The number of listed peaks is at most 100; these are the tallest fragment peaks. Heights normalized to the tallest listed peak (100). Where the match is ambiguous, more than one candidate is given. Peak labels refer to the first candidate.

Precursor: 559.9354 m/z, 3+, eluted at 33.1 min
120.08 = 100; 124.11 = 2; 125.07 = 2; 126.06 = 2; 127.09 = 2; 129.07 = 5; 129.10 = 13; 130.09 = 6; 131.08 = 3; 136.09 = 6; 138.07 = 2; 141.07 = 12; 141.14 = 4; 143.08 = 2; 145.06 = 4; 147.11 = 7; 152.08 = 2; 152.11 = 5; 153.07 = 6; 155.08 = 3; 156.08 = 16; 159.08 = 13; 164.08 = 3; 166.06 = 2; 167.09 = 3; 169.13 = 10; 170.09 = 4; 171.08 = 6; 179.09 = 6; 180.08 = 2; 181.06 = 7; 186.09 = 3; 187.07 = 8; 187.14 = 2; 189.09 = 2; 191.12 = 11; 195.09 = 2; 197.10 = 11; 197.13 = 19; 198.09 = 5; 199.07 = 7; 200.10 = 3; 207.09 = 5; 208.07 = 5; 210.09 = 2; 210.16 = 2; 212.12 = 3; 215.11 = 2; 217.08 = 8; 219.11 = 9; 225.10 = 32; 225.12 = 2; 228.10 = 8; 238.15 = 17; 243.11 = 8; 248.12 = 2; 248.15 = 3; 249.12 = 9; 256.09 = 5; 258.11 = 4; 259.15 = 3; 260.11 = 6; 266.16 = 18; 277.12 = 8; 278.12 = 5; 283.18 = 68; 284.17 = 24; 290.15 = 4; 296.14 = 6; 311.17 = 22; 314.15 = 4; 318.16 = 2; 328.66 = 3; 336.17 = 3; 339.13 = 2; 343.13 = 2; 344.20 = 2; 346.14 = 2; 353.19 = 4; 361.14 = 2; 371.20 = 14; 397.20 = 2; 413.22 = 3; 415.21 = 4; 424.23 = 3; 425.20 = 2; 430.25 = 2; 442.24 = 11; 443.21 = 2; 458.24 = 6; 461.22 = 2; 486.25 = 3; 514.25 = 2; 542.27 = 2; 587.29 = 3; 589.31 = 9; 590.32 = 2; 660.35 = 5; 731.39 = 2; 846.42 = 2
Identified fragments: 147.11 [y(1)]; 284.17 [y(2)]; 371.20 [y(3)]; 442.24 [y(4)]; 589.31 [y(5)]; 660.35 [y(6)]; 731.39 [y(7)]; 846.42 [y(8)]; 198.09 [b(2)]; 311.17 [b(3)]; 458.24 [b(4)]; 587.29 [b(5)]; 129.10 [y(1)-H2O]; 130.09 [y(1)-NH3]; 266.16 [y(2)-H2O]; 353.19 [y(3)-H2O]; 424.23 [y(4)-H2O]; 180.08 [b(2)-H2O]; 181.06 [b(2)-NH3]; 170.09 [a(2)]; 283.18 [a(3)]; 131.08 [int. GT-CO]; 141.07 [int. GT-H2O]; 143.08 [int. AA]; 145.06 [int. SG]; 159.08 [int. GT]; 169.13 [int. T(-18.01)I-CO]; 187.07 [int. DA]; 189.09 [int. ES-CO]; 191.12 [int. AF-CO]; 197.10 [int. SH-CO]; 197.13 [int. T(-18.01)I]; 199.07 [int. ES-H2O]; 207.09 [int. SH-H2O]; 217.08 [int. ES]; 219.11 [int. AF]; 225.10 [int. SH]; 249.12 [int. FE-CO]; 258.11 [int. DAA]; 277.12 [int. FE]; 278.12 [int. ASH-H2O]; 290.15 [int. AAF]; 296.14 [int. ASH]; 344.20 [int. T(-18.01)IF]; 361.14 [int. SGTD]; 443.21 [int. FASH]; 120.08 [F immonium]
Best candidate: NT(-18.01)IFESGTDAAFASHK (probable, 85%)
Modifications: dehydration on T2; Elemental formula: C74H108N20O25; Theoretical neutral mass: 1676.7794 Da; Precursor error: +2.9 ppm; Intensity explained: 73%; Cleavages seen: 12 of 15; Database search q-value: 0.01; Order not shown by the fragments: N1-T2, S6-T8

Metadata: Cleaved with trypsin. Dissociation method: HCD.